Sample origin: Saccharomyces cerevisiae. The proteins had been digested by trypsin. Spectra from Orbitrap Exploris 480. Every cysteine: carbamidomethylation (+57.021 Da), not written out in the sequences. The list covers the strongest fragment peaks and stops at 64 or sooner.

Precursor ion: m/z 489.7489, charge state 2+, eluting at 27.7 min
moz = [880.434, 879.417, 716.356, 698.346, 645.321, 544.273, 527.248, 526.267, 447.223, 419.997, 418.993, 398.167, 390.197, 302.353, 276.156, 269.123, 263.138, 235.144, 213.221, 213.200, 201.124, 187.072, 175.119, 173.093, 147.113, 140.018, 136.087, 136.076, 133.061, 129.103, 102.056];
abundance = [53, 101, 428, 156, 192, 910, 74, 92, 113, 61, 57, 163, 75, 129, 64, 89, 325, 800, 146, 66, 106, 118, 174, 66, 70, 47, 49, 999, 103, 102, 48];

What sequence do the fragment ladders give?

For precursor m/z 489.7489 and charge 2+: neutral mass 977.483 Da.

The y ladder begins at 19.018 (water plus a proton) and is read from the C-terminus:
y1 147.113: +128.095 = K
y2 276.156: +129.043 = E
y3 390.197: +114.041 = N
y4 447.223: +57.026 = G
y5 544.273: +97.050 = P
y6 645.321: +101.048 = T
y7 716.356: +71.035 = A
y8 879.417: +163.061 = Y
What remains between the final y ion and the whole peptide (MH+)? 99.07 = V

The matched sequence, VYATPGNEK, has a theoretical mass of 977.482 Da.

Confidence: 99%
Labelled peaks: {"147.113": "y1+", "276.156": "y2+", "390.197": "y3+", "447.223": "y4+", "544.273": "y5+", "645.321": "y6+", "716.356": "y7+", "879.417": "y8+", "263.138": "b2+", "129.103": "y1-H2O+", "526.267": "y5-H2O+", "527.248": "y5-NH3+", "698.346": "y7-H2O+", "235.144": "a2+", "173.093": "int AT", "269.123": "int PGN", "398.167": "int PGNE", "102.056": "immonium E", "136.076": "immonium Y"}